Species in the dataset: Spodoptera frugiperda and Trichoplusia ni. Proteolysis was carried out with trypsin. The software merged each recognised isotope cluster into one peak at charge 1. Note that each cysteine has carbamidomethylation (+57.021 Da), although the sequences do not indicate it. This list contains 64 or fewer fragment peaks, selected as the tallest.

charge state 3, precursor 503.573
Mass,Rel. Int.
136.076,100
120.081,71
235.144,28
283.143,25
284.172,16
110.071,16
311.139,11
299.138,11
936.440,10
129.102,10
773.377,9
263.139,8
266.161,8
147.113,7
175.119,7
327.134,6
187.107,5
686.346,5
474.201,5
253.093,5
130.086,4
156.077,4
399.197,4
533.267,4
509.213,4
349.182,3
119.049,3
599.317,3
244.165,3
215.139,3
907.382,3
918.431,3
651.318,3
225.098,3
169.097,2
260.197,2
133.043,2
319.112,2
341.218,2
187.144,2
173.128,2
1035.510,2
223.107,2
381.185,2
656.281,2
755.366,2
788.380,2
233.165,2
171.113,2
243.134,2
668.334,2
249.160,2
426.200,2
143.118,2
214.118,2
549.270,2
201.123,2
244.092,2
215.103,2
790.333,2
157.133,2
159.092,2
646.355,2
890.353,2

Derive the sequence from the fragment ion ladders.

Precursor (3+) at m/z 503.573: neutral mass 1507.697 Da.

y series, C-terminal residue first, counted from water plus a proton (19.018):
y1 147.113: +128.095 = K
y2 284.172: +137.059 = H
y3 399.197: +115.025 = D
y5 599.317: +200.120 = perhaps L/I + S, or T + V (order unknown)
y6 686.346: +87.029 = S
y7 773.377: +87.031 = S
y8 936.440: +163.063 = Y
y9 1035.510: +99.070 = V
Last y ion to whole peptide (MH+): 473.19 = a gap (residues unknown)

From the N-terminus, the b series, with one proton (1.007) as its origin:
b2 311.139: +310.132 = perhaps F + Y (order unknown)
b3 474.201: +163.062 = Y

Partial sequence: <310.132>YVYSS<200.120>DHK.

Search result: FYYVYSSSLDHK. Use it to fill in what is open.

FY accounts for the 310.132 gap (calc. 310.132).
SL accounts for the 200.120 gap (calc. 200.116).
The whole peptide comes to 1507.698 Da, against 1507.697 measured.

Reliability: 0.99
Fragment annotation:
110.071 → imm H
120.081 → imm F
129.102 → y1-H2O
130.086 → y1-NH3
136.076 → imm Y
147.113 → y1
173.128 → internal-SL-CO
201.123 → internal-SL
225.098 → internal-DH-CO
235.144 → internal-YV-CO
253.093 → internal-DH
263.139 → internal-YV
266.161 → y2-H2O
283.143 → a2
284.172 → y2
299.138 → internal-YY-CO
311.139 → b2
327.134 → internal-YY
381.185 → y3-H2O
399.197 → y3
426.200 → internal-YYV
474.201 → b3
599.317 → y5
668.334 → y6-H2O
686.346 → y6
755.366 → y7-H2O
773.377 → y7
918.431 → y8-H2O
936.440 → y8
1035.510 → y9